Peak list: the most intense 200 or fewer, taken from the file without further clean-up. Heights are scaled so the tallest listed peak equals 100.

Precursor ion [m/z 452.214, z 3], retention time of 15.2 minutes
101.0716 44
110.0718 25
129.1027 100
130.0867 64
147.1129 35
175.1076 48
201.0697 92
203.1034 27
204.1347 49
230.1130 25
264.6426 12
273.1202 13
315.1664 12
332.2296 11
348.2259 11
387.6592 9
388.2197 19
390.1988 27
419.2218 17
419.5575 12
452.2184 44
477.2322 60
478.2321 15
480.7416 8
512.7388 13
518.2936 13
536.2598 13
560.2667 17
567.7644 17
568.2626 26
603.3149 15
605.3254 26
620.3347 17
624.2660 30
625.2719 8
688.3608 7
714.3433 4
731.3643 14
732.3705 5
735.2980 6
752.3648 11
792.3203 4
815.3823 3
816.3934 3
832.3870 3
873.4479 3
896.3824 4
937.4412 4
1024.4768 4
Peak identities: 147.11 y1+ | 204.13 y2+ | 390.20 y4+ | 477.23 y5+ | 624.27 y6+ | 896.38 y9+ | 603.31 b6+ | 731.36 b7+ | 129.10 y1-H2O+ | 130.09 y1-NH3+ | 315.17 y3-H2O+ | 230.11 y5-H2O++ | 560.27 y6-CH4SO+ | 735.30 y7-NH3+ | 792.32 y8-NH3+ | 264.64 b5-H2O++ | 714.34 b7-NH3+ | 273.12 int(QSG) | 101.07 imm Q | 478.23 y5+ isotope | 625.27 y6+ isotope | 732.37 b7+ isotope
Top hit: KTTQSGQM[Oxidation]SGEGK
Reliability: 0.99
Modified residues: oxidation on M8
Molecular formula: C52H91N17O23S
Calculated mass: 1353.6194 Da
Share of listed intensity explained: 54%
Cleavages seen: 7 of 12
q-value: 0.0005
From protein: Cleavage and polyadenylation specificity factor subunit 6 (Cpsf6, Q6NVF9)
Taxon: Mus musculus

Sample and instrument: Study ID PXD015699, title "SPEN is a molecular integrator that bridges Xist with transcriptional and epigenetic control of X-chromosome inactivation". The biological material was derived from Mus musculus. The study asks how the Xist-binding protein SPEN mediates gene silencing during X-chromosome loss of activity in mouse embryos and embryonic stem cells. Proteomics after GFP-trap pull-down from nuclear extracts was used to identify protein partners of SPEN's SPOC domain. The digesting enzyme was trypsin. Spectra were acquired by HCD fragmentation; the instrument was Q Exactive HF-X.